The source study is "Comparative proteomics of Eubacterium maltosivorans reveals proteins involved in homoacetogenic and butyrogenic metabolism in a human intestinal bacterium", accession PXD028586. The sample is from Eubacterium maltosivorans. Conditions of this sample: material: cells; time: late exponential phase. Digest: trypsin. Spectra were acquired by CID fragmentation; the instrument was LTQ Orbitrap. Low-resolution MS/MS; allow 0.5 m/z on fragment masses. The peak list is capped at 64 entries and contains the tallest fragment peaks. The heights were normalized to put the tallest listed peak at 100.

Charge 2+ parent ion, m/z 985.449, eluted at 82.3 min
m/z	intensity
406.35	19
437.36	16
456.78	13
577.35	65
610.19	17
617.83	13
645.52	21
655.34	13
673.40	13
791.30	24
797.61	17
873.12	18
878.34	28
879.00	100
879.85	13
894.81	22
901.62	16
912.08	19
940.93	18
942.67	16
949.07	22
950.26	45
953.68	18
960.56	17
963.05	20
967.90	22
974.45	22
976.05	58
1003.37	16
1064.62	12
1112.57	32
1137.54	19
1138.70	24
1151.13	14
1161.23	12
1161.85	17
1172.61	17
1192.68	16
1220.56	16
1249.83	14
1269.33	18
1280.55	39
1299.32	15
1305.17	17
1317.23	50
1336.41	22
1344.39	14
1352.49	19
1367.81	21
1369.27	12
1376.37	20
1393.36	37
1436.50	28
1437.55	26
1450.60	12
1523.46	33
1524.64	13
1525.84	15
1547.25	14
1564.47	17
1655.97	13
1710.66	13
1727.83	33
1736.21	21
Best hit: NQYNGIDTDASTISDDLK (very high, 99%)
Modified residues: none
Backbone bonds with an ion: 9 of 17
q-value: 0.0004
Species: Eubacterium maltosivorans
Order not shown by the fragments: N1-Q2, D7-T8, D9-A10, T12-D16, L17-K18
Fragment matches:
  577.35 y5 or b5
  976.05 precursor-H2O²⁺
  1280.55 y12
  1393.36 y13
  1727.83 y16
  878.34 y8
  791.30 y7
  406.35 b3
  1564.47 y15
  1003.37 b9-H2O
  1710.66 b16
  673.40 b6-NH3 or y6-NH3
  1450.60 y14
  1064.62 y10